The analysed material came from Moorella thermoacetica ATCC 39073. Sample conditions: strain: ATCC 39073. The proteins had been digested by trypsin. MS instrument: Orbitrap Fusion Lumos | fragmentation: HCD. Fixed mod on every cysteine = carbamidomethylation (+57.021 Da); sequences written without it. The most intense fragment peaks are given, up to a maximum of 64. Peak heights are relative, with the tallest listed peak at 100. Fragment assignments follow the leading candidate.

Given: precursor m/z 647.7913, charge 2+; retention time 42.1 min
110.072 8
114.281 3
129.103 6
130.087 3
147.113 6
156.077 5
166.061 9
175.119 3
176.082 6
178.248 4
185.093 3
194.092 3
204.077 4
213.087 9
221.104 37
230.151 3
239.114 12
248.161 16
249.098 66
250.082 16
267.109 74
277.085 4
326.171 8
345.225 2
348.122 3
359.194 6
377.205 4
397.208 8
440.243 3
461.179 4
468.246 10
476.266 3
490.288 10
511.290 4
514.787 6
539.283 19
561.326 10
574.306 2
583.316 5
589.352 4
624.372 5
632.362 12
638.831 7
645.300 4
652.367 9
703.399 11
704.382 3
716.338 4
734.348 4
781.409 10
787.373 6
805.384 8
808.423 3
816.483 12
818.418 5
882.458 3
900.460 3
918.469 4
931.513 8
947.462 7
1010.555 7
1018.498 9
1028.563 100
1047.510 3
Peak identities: {"y1 +R": 175.119, "y3 +AV": 345.225, "y4 +M": 476.266, "y5 +L": 589.352, "y6 +D": 704.382, "y7 +N": 818.418, "y8 +E": 947.462, "y9 +A": 1018.498, "b2 +M[+15.9949]E": 277.085, "b3 +A": 348.122, "b2-CH4SO": 213.087}
Ranked matches:
  M[+15.9949]EAENDLMAVR	90%
Calculated monoisotopic mass: 1293.5693 Da
Bond coverage: 8 of 10
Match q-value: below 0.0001
Protein match: Lysine--tRNA ligase (lysS, A0A1D7X6V7)
Residues: 1-11
Residues whose order the peaks leave open: M1-E2, A9-V10
Probably mixed in: EHPDLAAALETK, 2+, precursor 647.84. Ions: y1 147.113, y2 248.161, b2 267.109, y3 377.205, y4 490.288, y5 561.326, y6 632.362, y7 703.399, b7 734.348, b8 805.384, y8 816.483, b9 918.469, y9 931.513, y10 1028.563, b10 1047.510